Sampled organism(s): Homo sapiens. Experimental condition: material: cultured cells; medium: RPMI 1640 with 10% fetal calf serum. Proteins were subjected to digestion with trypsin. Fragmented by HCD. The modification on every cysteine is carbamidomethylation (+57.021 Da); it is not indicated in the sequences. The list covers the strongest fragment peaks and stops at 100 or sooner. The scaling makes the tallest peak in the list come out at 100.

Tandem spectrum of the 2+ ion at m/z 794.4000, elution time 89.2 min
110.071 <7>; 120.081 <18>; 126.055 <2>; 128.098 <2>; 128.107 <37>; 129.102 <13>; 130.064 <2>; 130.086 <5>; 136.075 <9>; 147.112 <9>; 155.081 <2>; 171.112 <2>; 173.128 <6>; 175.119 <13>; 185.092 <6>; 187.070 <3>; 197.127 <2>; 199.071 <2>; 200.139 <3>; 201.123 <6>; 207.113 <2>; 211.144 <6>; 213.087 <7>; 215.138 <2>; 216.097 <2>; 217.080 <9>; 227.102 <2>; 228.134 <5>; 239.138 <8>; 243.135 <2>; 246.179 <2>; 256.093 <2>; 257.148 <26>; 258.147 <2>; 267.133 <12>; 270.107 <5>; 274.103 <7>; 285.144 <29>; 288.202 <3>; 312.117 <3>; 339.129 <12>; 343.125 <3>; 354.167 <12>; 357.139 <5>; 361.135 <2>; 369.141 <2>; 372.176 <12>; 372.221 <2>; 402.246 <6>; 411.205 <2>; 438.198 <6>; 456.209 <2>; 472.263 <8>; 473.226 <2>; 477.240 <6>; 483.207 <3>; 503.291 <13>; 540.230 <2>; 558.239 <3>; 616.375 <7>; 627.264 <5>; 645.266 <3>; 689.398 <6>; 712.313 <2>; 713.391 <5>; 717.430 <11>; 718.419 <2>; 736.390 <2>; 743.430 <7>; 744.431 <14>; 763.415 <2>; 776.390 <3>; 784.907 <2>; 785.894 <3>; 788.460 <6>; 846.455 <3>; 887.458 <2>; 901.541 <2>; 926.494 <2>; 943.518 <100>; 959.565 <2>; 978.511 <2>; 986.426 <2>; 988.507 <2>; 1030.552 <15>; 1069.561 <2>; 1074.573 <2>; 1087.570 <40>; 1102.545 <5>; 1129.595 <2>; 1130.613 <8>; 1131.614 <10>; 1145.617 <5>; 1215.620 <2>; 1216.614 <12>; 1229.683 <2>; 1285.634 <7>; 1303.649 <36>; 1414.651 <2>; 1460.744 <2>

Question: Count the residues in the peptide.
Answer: It has 14 residues.

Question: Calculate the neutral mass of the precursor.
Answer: Mass (neutral) 1586.785 Da, computed as (m/z − 1.00728) × 2.

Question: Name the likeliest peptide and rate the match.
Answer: [Acetyl]-LESEGSPETLTNLR
Posterior probability: 0.99

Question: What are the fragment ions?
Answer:
  175.119 y1 +R
  288.202 y2 +L
  402.246 y3 +N
  503.291 y4 +T
  616.375 y5 +L
  717.430 y6 +T
  943.518 y8 +PE
  472.263 y8 2+
  1030.552 y9 +S
  1087.570 y10 +G
  1216.614 y11 +E
  1303.649 y12 +S
  285.144 b2 +[Acetyl]-LE
  372.176 b3 +S
  558.239 b5 +EG
  645.266 b6 +S
  926.494 y8-NH3
  1069.561 y10-H2O
  1285.634 y12-H2O
  267.133 b2-H2O
  354.167 b3-H2O
  483.207 b4-H2O
  540.230 b5-H2O
  627.264 b6-H2O
  128.107 a1
  257.148 a2
  185.092 internal SP
  187.070 internal EG
  197.127 internal TL-H2O
  199.071 internal ES-H2O
  200.139 internal NL-CO
  215.138 internal TL
  216.097 internal TN
  217.080 internal ES
  227.102 internal PE
  228.134 internal NL
  256.093 internal SEG-H2O
  274.103 internal SEG
  361.135 internal SEGS

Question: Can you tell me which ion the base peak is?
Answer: It is y8 at m/z 943.518: the last 8 residues (PETLTNLR), charge 1+.

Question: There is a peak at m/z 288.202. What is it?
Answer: m/z 288.202 is identified as y2, representing the last 2 residues (LR), charge 1+.

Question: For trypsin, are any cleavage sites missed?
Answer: It has none.

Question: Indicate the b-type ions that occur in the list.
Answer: b2, b3, b5 and b6.